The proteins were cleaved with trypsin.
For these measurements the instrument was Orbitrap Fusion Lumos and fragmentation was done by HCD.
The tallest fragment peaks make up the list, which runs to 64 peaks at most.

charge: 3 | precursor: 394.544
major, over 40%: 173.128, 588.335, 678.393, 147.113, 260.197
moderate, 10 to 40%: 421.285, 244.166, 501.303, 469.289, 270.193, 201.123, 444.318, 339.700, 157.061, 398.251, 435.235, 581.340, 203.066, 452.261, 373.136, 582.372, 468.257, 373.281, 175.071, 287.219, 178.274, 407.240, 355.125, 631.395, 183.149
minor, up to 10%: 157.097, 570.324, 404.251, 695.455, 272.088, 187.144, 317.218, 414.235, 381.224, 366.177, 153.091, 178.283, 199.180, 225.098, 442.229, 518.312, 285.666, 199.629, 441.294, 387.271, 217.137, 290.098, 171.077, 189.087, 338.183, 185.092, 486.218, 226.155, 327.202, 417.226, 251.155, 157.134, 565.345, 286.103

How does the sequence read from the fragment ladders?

The precursor at m/z 394.544, charge 3+, has a neutral mass of 1180.610 Da.

The y series goes from the C-terminus, and its starting value is water plus a proton (19.018):
y1 147.113: +128.095 = K
y2 244.166: +97.053 = P
y3 381.224: +137.058 = H
y4 468.257: +87.033 = S
y5 581.340: +113.083 = L/I
y6 678.393: +97.053 = P
Remainder from the last y ion to MH+: 503.22 = a gap of unknown composition

The b series goes from the N-terminus, and its starting value is a proton (1.007):
b2 203.066: +202.059 = maybe A + M, or D + S; order not shown
b3 290.098: +87.032 = S

From b 290.098, y 678.393 and the neutral mass: 214.13 = maybe L/I + T; order not shown

That gives [202.059]S[214.13]PLSHPK; these steps do not settle the rest. Each L may be isoleucine.

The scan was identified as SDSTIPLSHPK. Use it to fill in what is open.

202.059 Da is SD, whose residues add up to 202.059.
214.13 Da is TI, whose residues add up to 214.132.
Its calculated mass is 1180.609 Da, and the precursor gives 1180.610.

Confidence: confident
Fragment annotation:
- 147.113: y1
- 175.071: a2
- 203.066: b2
- 226.155: y2-H2O
- 244.166: y2
- 272.088: b3-H2O
- 290.098: b3
- 338.183: internal-LSH
- 339.700: y6++
- 373.136: b4-H2O
- 381.224: y3
- 435.235: internal-PLSH
- 468.257: y4
- 486.218: b5-H2O
- 581.340: y5
- 678.393: y6